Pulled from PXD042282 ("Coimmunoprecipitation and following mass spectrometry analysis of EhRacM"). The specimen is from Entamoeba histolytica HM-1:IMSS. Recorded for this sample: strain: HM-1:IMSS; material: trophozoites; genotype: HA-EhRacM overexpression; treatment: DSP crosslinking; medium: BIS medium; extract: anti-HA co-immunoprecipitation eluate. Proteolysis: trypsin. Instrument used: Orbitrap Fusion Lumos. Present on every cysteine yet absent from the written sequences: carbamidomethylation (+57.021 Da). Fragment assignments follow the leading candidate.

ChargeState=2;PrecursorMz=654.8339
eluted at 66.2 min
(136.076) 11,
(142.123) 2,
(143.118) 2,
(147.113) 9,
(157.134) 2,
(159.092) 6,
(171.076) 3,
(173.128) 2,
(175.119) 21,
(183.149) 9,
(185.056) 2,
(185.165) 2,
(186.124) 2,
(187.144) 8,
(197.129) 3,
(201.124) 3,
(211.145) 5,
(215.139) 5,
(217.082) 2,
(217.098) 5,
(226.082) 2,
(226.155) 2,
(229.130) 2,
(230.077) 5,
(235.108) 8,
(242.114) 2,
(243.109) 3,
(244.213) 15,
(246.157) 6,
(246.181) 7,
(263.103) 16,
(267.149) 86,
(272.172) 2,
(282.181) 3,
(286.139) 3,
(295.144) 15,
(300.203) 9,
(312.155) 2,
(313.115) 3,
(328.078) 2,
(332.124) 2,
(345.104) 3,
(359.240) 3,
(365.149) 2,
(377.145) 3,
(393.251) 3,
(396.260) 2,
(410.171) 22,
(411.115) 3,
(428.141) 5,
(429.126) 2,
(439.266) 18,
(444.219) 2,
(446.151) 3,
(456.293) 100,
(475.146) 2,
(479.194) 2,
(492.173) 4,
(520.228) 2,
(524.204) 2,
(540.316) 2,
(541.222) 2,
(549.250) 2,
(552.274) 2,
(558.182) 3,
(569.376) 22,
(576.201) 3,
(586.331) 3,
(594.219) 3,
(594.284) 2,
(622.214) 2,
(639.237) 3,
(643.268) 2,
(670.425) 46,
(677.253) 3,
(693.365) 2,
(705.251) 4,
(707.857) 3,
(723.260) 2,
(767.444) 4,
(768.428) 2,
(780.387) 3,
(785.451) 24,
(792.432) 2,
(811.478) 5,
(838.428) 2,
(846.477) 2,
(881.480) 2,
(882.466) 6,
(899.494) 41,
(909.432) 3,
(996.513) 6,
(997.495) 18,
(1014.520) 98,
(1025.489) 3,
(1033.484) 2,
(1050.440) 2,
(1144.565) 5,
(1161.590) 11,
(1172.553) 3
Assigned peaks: [(175.12, "y_1"), (246.16, "y_2"), (359.24, "y_3"), (456.29, "y_4"), (569.38, "y_5"), (670.43, "y_6"), (785.45, "y_7"), (899.49, "y_8"), (1014.52, "y_9"), (1161.59, "y_10"), (295.14, "b_2"), (410.17, "b_3"), (639.24, "b_5"), (229.13, "y_2-NH3"), (439.27, "y_4-NH3"), (767.44, "y_7-H2O"), (768.43, "y_7-NH3"), (881.48, "y_8-H2O"), (882.47, "y_8-NH3"), (996.51, "y_9-H2O"), (997.50, "y_9-NH3"), (1144.57, "y_10-NH3"), (622.21, "b_5-NH3"), (723.26, "b_6-NH3"), (267.15, "a_2"), (183.15, "internal-IP-CO"), (187.14, "internal-TI-CO"), (197.13, "internal-TI-H2O"), (211.15, "internal-IP"), (215.14, "internal-TI"), (217.08, "internal-DT"), (230.08, "internal-DN"), (235.11, "internal-FD-CO"), (263.10, "internal-FD"), (282.18, "internal-PLA"), (345.10, "internal-DND"), (377.15, "internal-FDN"), (446.15, "internal-DNDT"), (492.17, "internal-FDND")]
Shortlist:
#1 FFDNDTIPLAR (99%)
Molecular formula: C60H89N15O18 | Error: +1.7 ppm | Cleavages seen: 10 of 10 | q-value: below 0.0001 | Protein's organism: Entamoeba histolytica | Observed mass: 1307.653 Da